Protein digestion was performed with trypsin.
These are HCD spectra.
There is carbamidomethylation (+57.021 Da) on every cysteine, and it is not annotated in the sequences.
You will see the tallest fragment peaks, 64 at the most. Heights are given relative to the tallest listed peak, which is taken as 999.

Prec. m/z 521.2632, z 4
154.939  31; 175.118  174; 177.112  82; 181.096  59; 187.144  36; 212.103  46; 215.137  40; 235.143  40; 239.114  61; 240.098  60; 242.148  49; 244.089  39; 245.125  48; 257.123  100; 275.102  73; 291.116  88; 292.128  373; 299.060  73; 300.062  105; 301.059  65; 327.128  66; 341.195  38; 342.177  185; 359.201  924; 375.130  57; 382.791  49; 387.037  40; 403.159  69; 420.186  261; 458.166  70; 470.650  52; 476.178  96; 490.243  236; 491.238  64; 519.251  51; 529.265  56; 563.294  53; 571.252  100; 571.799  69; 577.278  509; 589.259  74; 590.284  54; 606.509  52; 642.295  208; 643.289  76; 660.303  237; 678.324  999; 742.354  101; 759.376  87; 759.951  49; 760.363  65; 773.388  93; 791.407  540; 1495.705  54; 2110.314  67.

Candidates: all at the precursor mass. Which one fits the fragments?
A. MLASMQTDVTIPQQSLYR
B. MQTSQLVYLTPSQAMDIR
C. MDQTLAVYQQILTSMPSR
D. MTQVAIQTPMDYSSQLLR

Answer: C
How many b and y ions match? 1 for A, 1 for B, 11 for C and 1 for D.

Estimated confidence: near certain, 99%
Ions assigned:
y6	678.324
y3	359.201
y7	791.407
y5	577.278
int YQ	292.128
int YQQ	420.186
b6	660.303
y4	490.243
b6-H2O	642.295
y3-NH3	342.177
y1	175.118
b7-NH3	742.354
int QQ	257.123
b5-H2O	571.252
b4	476.178
y7-H2O	773.388
b7	759.376
b5	589.259
b4-H2O	458.166
y10-H2O^2	571.799
b3	375.130
int QI	242.148
y2-NH3	245.125
int TL	215.137
y3-H2O	341.195
int TL-CO	187.144